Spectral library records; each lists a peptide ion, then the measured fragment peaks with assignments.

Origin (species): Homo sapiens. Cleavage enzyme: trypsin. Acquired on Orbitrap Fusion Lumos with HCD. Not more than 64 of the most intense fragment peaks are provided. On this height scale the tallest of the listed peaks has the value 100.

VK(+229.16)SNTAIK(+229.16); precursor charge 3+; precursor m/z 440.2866
110.071 = 22%
116.070 = 3%
136.075 = 5%
141.102 = 10%
145.097 = 4%
161.091 = 4%
169.096 = 7%
173.128 = 4%
175.118 = 6%
178.319 = 6%
178.339 = 3%
178.646 = 4%
183.112 = 4%
186.123 = 5%
202.082 = 7%
203.120 = 6%
216.097 = 3%
230.169 = 71% tag ion
248.180 = 3%
260.138 = 7%
285.119 = 5%
291.677 = 6%
303.141 = 3%
313.244 = 6%
315.259 = 5%
321.693 = 4%
330.269 = 5%
343.254 = 14%
359.248 = 3% y1-NH3
376.275 = 100% y1
379.748 = 4%
386.260 = 37%
414.291 = 18%
445.295 = 4%
457.333 = 19% b2
473.294 = 6%
475.343 = 15%
477.322 = 6%
483.348 = 4%
489.359 = 59% y2
490.313 = 5%
491.321 = 10%
505.321 = 4%
511.795 = 14%
523.345 = 6%
526.355 = 3% b3-H2O
543.817 = 5%
544.821 = 5%
551.349 = 4%
559.340 = 5% internal K(+229.16)SN
560.396 = 26% y3
581.845 = 4%
586.375 = 3%
588.427 = 12%
592.350 = 15%
604.358 = 8%
620.394 = 6%
642.375 = 4%
658.408 = 9% b4
661.439 = 7% y4
703.417 = 8%
731.430 = 3%
748.455 = 4%
773.546 = 6%
Posterior probability: 99%

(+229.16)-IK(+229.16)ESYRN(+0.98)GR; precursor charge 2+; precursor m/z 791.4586
157.108 = 4% y1-H2O
173.149 = 3%
175.118 = 10% y1
178.323 = 22%
206.503 = 3%
215.113 = 5% y2-NH3
230.169 = 23% tag ion
232.116 = 5%
232.139 = 78% y2
269.788 = 3%
301.161 = 4%
315.258 = 5% a1
323.078 = 3%
329.155 = 3% y3-H2O
330.139 = 6% y3-NH3
343.257 = 7% b1
347.167 = 50% y3
530.346 = 5%
597.365 = 9%
618.374 = 12% b6++
627.382 = 31%
639.898 = 8%
667.380 = 5% b7-NH3++
675.891 = 33% b7++
695.887 = 4% b8-NH3++
700.507 = 8% b2
704.398 = 30% b8++
704.890 = 11%
712.909 = 4%
713.406 = 67%
713.898 = 6%
724.044 = 3%
733.891 = 3%
752.435 = 20%
761.439 = 32%
770.438 = 4%
773.442 = 9%
773.938 = 30%
774.428 = 8%
782.451 = 100% parent-H2O++
829.554 = 12% b3
916.583 = 4% b4
1051.616 = 4%
1079.631 = 7% b5
1096.658 = 7%
1193.716 = 23%
1194.626 = 4%
1195.638 = 6%
1207.754 = 5% a6
1235.735 = 21% b6
1251.654 = 7%
1252.719 = 5%
1253.730 = 11%
1268.687 = 4%
1270.688 = 7%
1333.734 = 9% b7-NH3
1347.741 = 4%
1349.739 = 4%
1350.770 = 32% b7
1355.871 = 3%
1390.748 = 5% b8-NH3
1391.746 = 6% b8-NH3 iso1
1407.770 = 10%
1425.797 = 5%
Posterior probability: 99%

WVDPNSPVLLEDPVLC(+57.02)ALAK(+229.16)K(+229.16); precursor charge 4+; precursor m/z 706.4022
120.080 = 17%
136.075 = 14%
159.091 = 9% W immonium
169.133 = 25% internal PV-CO
175.119 = 6%
178.324 = 35%
185.092 = 8% internal SP
197.128 = 19% internal PV
199.180 = 9%
201.123 = 6%
212.103 = 8% internal PN
213.086 = 6% internal DP
215.138 = 7% internal LE-CO
230.170 = 29% tag ion
243.134 = 8% internal LE
245.076 = 6% internal ED
258.159 = 13% a2
299.134 = 11% internal PNS
310.212 = 9% internal PVL
312.156 = 7% internal VDP
358.163 = 9% internal LED
367.273 = 5% y2++
376.276 = 32% y1
402.789 = 16% y3++
414.163 = 7% internal DPNS
447.314 = 8%
459.331 = 26% y4++
486.646 = 6% y9+++
486.982 = 7% y9+++ iso1
494.850 = 37% y5++
495.256 = 9% internal PNSPV
574.865 = 79% y6++
575.859 = 10%
630.903 = 5%
631.407 = 91% y7++
667.370 = 9% internal PVLLED
680.942 = 20% y8++
681.303 = 10% b6-H2O
688.396 = 8%
689.368 = 5%
699.310 = 13% b6
719.457 = 9%
729.467 = 100% y9++
733.527 = 5% y2
760.422 = 5%
786.979 = 33% y10++
802.461 = 8%
804.567 = 12% y3
814.453 = 5%
850.450 = 5%
851.499 = 17% y11++
852.003 = 20% y11++ iso1
878.403 = 7% b8-NH3
895.433 = 24% b8
908.044 = 10% y12++
917.654 = 9% y4
966.522 = 8%
988.694 = 8% y5
1008.515 = 20% b9
1104.678 = 6%
1121.586 = 5%
1148.720 = 11% y6
1261.816 = 7% y7
1300.800 = 7%
Posterior probability: 99%

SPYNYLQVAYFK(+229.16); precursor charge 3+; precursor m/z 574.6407
110.071 = 21%
119.049 = 6%
120.080 = 39% F immonium
136.075 = 74% Y immonium
157.097 = 3% a2
171.149 = 8%
178.318 = 7%
178.338 = 6%
185.092 = 4% b2
207.112 = 10%
212.103 = 4%
230.170 = 33% tag ion
233.128 = 4% internal PY-CO
248.179 = 3%
261.123 = 4% internal PY
278.114 = 7% internal YN
283.143 = 10%
342.157 = 10%
348.156 = 4% b3
370.180 = 4%
375.167 = 13% internal PYN
376.276 = 97% y1
391.198 = 5% internal NYL
434.206 = 4% a4
441.225 = 14%
445.175 = 4% b4-NH3
447.314 = 4%
462.199 = 13% b4
489.360 = 5%
491.283 = 3%
510.235 = 5%
512.297 = 4%
523.344 = 100% y2
538.230 = 11% internal PYNY
539.339 = 5%
540.295 = 8%
554.308 = 6%
590.226 = 4%
597.270 = 7% a5
608.236 = 9% b5-NH3
611.340 = 6%
625.262 = 38% b5
638.351 = 4%
639.363 = 4%
651.312 = 5% internal PYNYL
686.408 = 74% y3
693.330 = 6%
710.366 = 8%
721.326 = 10% b6-NH3
738.344 = 17% b6
755.372 = 7%
757.444 = 27% y4
809.464 = 7%
822.420 = 6%
848.401 = 4% b7-H2O
849.388 = 9%
856.506 = 5% y5
857.510 = 6%
866.405 = 19% b7
921.485 = 4%
950.492 = 4%
957.505 = 4%
965.474 = 4% b8
966.477 = 5%
Posterior probability: 99%

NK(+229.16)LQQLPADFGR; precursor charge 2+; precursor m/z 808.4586
113.157 = 1%
115.087 = 1%
120.081 = 3% F immonium
158.092 = 5% y1-NH3
169.097 = 2% internal PA
175.119 = 18% y1
178.323 = 17%
215.114 = 6% y2-NH3
230.170 = 25% tag ion
232.141 = 4% y2
235.105 = 2%
284.124 = 15% internal PAD
313.241 = 3%
362.183 = 7% y3-NH3
370.210 = 4% internal LQQ
379.210 = 100% y3
379.265 = 4%
386.261 = 7%
403.199 = 3%
431.196 = 3% internal PADF
444.311 = 5% a2
455.283 = 3% b2-NH3
472.309 = 32% b2
477.211 = 4% y4-NH3
494.236 = 8% y4
557.399 = 4% a3
585.392 = 17% b3
602.294 = 3%
627.287 = 2%
645.301 = 12% y6-NH3
662.326 = 32% y6
713.451 = 23% b4
730.475 = 7%
751.440 = 6% y11++
756.431 = 9%
769.473 = 3%
775.412 = 10% y7
791.435 = 3%
799.457 = 5% parent-H2O++
799.947 = 27% parent-NH3++
813.514 = 8% a5
824.473 = 3%
840.515 = 3%
841.508 = 38% b5
903.461 = 7% y8
909.576 = 3%
926.598 = 16% a6
954.592 = 32% b6
1031.528 = 10% y9
1080.588 = 3%
1144.607 = 10% y10
1220.686 = 3% b9-NH3
1237.710 = 24% b9
1251.962 = 2%
1386.750 = 6%
1423.782 = 3% b11-H2O
1424.758 = 3%
1440.764 = 5%
1441.768 = 11%
1443.761 = 6%
1457.776 = 12%
1458.783 = 37%
1460.819 = 6%
1461.790 = 21%
Posterior probability: 99%